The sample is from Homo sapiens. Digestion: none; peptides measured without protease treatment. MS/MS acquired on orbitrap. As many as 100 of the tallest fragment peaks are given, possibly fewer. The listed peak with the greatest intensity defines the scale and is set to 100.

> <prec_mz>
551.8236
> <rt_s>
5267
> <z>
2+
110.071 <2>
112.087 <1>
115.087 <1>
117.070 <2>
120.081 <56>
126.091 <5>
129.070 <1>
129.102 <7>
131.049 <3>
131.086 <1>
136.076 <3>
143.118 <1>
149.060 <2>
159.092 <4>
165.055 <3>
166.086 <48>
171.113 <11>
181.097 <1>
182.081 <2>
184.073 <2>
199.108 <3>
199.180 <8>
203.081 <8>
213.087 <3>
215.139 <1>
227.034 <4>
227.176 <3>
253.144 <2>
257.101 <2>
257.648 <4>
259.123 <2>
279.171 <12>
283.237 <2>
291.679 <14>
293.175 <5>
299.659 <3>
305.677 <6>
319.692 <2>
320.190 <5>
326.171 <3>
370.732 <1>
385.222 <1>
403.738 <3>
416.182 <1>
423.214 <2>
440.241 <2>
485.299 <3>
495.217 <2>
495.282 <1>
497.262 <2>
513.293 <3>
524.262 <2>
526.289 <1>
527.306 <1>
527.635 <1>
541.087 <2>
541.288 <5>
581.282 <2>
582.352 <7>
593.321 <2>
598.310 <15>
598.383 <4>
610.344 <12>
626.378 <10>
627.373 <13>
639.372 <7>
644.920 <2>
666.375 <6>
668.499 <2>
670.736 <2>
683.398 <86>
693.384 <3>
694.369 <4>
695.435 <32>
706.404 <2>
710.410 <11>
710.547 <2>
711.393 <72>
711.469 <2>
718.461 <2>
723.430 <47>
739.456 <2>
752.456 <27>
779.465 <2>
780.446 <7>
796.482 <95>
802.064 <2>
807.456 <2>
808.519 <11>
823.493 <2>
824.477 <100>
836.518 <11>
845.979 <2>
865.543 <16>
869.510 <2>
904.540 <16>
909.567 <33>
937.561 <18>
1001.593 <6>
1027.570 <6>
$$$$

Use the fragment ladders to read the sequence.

The precursor sits at m/z 551.8236 with charge 2+, so the neutral mass is 1101.633 Da.

y-ion series, C-terminus onward, starting at 19.018 (water plus a proton):
y1 166.086: +147.068 = F
y2 279.171: +113.085 = L/I
y? 718.461: +439.290 = a gap that this step does not resolve
y? 904.540: +186.079 = W
y? 1001.593: +97.053 = P
Last y -> MH+ (whole peptide): 101.05 = T

b-ion series, N-terminus onward, starting at 1.007 (a proton):
b2 199.108: +198.101 = a gap, perhaps P + T
b4 541.288: +342.180 = a gap, perhaps R + W
b5 598.310: +57.022 = G
b6 711.393: +113.083 = L/I
b7 824.477: +113.084 = L/I
b8 937.561: +113.084 = L/I
Last b ion to whole peptide (MH+, less water): 147.07 = F

Given the precursor mass, the b ion at 541.288 and the y ion at 718.461 break bonds that are 156.10 apart: R

The peptide that matches is TPWRGILLF, with a calculated mass of 1101.634 Da. Note that the steps do not separate L from I.

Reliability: 0.99
Fragment ions: b7 = 824.48, a7 = 796.48, a6 = 683.40, b6 = 711.39, imm(F) = 120.08, y1 = 166.09, internal PWRGIL = 723.43, a8 = 909.57, b8 = 937.56, y7 = 904.54, b5 = 598.31, internal PWRGI = 610.34, y2 = 279.17, a2 = 171.11, y8 = 1001.59, b4 = 541.29, b6-NH3 = 694.37, imm(W) = 159.09, b2 = 199.11, a4 = 513.29, b7-H2O^2 = 403.74, b6-H2O = 693.38, b5^2 = 299.66, y6 = 718.46, internal PWRG = 497.26, b4-NH3 = 524.26, b7-NH3 = 807.46, b5-NH3 = 581.28, internal PWR = 440.24, b2-H2O = 181.10, imm(R-NH3) = 112.09